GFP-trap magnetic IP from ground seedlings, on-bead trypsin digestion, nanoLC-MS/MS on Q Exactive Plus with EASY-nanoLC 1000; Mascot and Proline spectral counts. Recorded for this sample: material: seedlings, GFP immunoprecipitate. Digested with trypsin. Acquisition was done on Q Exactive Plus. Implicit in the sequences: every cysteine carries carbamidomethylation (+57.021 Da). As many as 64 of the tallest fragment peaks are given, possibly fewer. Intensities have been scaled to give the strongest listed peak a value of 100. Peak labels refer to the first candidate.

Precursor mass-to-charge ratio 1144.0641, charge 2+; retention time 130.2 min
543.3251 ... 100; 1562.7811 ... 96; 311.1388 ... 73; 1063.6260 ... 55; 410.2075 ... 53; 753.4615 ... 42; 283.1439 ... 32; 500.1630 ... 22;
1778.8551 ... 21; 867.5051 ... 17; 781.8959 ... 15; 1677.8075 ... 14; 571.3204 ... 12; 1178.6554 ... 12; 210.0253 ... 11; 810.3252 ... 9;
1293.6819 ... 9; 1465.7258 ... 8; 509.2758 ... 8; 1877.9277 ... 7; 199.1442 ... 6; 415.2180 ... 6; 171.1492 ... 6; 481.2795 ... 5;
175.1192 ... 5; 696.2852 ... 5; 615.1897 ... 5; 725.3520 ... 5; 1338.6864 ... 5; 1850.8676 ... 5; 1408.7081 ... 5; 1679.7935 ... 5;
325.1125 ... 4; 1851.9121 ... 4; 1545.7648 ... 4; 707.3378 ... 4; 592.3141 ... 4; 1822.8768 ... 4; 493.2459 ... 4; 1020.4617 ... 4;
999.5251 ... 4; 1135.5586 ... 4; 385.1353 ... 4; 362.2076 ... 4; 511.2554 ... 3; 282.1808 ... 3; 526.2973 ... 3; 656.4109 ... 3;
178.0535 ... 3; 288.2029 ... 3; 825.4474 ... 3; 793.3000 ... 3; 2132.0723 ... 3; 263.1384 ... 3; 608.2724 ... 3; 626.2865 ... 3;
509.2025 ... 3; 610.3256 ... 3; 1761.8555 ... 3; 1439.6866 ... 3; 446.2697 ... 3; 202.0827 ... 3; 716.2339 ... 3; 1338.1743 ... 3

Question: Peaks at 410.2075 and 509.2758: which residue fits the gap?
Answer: Difference 99.0683, in line with valine (V) (residue mass 99.0684).

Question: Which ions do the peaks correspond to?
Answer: y1 (175.1192); y2 (288.2029); y4 (446.2697); y5 (543.3251); y6 (656.4109); y7 (753.4615); y8 (867.5051); y10 (1063.6260); y11 (1178.6554); y12 (1293.6819); y13 (1408.7081); y14 (1465.7258); y15 (1562.7811); y15²⁺ (781.8959); y16 (1677.8075); y17 (1778.8551); y18 (1877.9277); b2 (311.1388); b3 (410.2075); b4 (509.2758); b5 (610.3256); b6 (725.3520); y5-NH3 (526.2973); y15-NH3 (1545.7648); b5-H2O (592.3141); b6-H2O (707.3378); a2 (283.1439); a4 (481.2795); prec-NH3²⁺ (1135.5586); internal VV-CO (171.1492); internal VV (199.1442); internal YV (263.1384); internal YVV (362.2076); internal DPGD (385.1353); internal VVTD (415.2180); internal PGDDD (500.1630)

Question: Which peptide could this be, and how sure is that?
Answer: FYVVTDPGDDDPVNPIPGTLR
Estimated probability: 99%
Alternatives: none